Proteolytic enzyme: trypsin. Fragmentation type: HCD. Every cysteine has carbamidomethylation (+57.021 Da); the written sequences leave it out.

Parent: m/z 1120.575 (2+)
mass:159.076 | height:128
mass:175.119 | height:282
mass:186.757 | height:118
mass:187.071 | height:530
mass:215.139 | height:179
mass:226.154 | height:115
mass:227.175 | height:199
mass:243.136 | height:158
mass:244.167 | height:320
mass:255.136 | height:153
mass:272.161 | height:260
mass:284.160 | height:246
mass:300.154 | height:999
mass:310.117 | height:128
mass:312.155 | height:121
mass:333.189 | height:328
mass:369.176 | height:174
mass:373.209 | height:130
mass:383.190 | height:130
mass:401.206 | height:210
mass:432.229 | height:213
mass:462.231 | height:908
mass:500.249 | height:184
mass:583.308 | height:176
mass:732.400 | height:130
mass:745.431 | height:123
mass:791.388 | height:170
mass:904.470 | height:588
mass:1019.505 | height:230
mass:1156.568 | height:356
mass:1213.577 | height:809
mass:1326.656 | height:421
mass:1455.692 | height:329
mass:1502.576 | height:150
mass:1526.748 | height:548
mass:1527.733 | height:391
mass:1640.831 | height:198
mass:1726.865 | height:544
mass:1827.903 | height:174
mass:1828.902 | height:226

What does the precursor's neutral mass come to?
2239.135 Da, i.e. (m/z − 1.00728) × 2.

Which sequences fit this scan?
  GEILTSLAELGHDLTLDEASR [0.99]

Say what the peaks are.
300.154 -> b3 | 462.231 -> y4 | 1213.577 -> y11 | 904.470 -> y8 | 1526.748 -> y14 | 1726.865 -> y16 | 187.071 -> b2 | 1326.656 -> y12 | 1156.568 -> y10 | 1455.692 -> y13 | 333.189 -> y3 | 175.119 -> y1 | 272.161 -> a3 | 1019.505 -> y9 | 1828.902 -> y17 M+1 | 401.206 -> int. SLAE | 227.175 -> int. IL | 215.139 -> int. LT | 583.308 -> b6-H2O | 1827.903 -> y17 | 791.388 -> y7 | 243.136 -> int. EI | 373.209 -> int. TSLA | 159.076 -> a2 | 310.117 -> int. GHD

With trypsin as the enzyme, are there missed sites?
No, none.